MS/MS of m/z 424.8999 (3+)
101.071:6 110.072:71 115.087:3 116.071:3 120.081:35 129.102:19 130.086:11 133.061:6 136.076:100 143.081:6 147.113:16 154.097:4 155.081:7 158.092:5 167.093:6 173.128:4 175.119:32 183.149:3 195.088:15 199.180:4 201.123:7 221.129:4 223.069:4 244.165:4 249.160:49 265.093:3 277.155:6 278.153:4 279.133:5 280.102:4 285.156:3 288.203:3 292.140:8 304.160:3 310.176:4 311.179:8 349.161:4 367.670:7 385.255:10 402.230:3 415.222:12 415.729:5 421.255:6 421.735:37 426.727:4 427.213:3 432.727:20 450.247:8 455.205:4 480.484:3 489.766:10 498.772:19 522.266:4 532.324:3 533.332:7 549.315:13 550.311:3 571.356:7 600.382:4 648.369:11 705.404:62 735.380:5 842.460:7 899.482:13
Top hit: IYPGHGVQFVR
P(correct): 0.99
Other contenders: -
Modifications: none | Bond coverage: 7 of 10 | Protein: Probable ribosome biogenesis protein RLP24 (RpL24-like, Q9VGN9) | Observed mass: 1271.678 Da | Residues whose order the peaks leave open: I1-Y2, G6-V7, F9-V10
Explained peaks:
101.071: immonium Q
110.072: immonium H
120.081: immonium F
136.076: immonium Y
155.081: PG internal
158.092: y1-NH3+
167.093: GH-CO internal
175.119: y1+
195.088: GH internal
249.160: a2+
277.155: b2+
285.156: GVQ internal
292.140: PGH internal
349.161: PGHG internal
421.255: y3+
421.735: y7++
450.247: y8++
455.205: YPGH internal
498.772: y9++
549.315: y4+
705.404: y6+
842.460: y7+
899.482: y8+

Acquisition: Sample from Drosophila melanogaster. Enzymatic digestion was performed using trypsin. Fragmentation: HCD; instrument: Q Exactive.